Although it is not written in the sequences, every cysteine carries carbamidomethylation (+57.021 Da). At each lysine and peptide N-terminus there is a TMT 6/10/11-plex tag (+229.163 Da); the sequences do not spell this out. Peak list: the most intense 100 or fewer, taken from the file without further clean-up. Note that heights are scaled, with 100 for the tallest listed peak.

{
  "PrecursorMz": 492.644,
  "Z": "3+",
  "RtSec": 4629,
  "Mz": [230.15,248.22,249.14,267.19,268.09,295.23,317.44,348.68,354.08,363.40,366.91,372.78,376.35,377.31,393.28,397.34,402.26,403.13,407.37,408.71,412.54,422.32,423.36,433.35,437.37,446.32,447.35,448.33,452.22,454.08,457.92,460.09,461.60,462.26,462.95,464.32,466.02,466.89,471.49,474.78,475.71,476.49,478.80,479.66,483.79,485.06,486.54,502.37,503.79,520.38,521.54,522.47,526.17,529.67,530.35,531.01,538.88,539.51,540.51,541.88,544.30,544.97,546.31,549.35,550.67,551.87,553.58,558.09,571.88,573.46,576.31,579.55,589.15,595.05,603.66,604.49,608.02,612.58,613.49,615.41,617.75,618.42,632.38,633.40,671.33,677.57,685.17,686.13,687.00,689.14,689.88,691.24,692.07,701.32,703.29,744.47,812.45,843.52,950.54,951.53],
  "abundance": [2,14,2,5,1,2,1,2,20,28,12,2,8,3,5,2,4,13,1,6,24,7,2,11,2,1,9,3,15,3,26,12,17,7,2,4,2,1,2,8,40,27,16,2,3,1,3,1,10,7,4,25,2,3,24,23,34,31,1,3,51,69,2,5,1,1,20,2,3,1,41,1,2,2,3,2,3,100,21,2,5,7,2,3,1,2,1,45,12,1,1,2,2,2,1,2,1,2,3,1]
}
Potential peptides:
1. STVGVAVLSGK | 90%
Elemental formula: C60[13C]8H120N14[15N]2O19
Explained intensity: 11%
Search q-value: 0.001
Measured neutral mass: 1474.910 Da
Assignments: 366.91 -> y5 2+, 376.35 -> y1, 402.26 -> y6 2+, 422.32 -> b7 2+, 433.35 -> y2, 452.22 -> y7 2+, 478.80 -> b8 2+, 520.38 -> y3, 522.47 -> b9 2+, 633.40 -> y4

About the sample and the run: The sample was obtained from Homo sapiens. Recorded for this sample: fraction: 18. Proteolytic enzyme: trypsin. MS instrument: Orbitrap Fusion Lumos | fragmentation: CID. The fragment scans are low resolution (about ±0.5 m/z).